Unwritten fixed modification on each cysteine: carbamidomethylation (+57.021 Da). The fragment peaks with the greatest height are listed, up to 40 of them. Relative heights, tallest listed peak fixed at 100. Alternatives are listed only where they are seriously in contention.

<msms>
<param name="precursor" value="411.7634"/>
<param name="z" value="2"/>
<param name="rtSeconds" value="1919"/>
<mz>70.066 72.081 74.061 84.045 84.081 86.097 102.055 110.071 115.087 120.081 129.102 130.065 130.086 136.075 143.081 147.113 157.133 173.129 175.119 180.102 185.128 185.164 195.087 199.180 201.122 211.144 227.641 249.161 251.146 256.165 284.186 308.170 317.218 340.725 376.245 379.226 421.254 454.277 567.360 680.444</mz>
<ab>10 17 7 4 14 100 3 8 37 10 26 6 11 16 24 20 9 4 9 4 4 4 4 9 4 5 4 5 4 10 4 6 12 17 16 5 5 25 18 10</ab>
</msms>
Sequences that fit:
#1 AALIHGLK (0.99)
Modifications: none; Monoisotopic mass: 821.5123 Da; Error: -0.1 ppm; Share of listed intensity explained: 75%; Bond coverage: 6 of 7
Fragment annotation: 86.097 immonium L/I | 115.087 a2 | 129.102 y1-H2O | 454.277 y4 | 143.081 b2 | 147.113 y1 | 567.360 y5 | 340.725 y6^2+ | 376.245 y7^2+ | 84.081 immonium K-NH3 | 317.218 y3 | 130.086 y1-NH3 | 256.165 b3 | 680.444 y6 | 157.133 AL-CO internal | 110.071 immonium H | 308.170 IHG internal | 421.254 LIHG internal | 185.128 AL internal | 227.641 y4^2+ | 284.186 y5^2+ | 195.087 HG internal

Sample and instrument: Digestion was done with trypsin.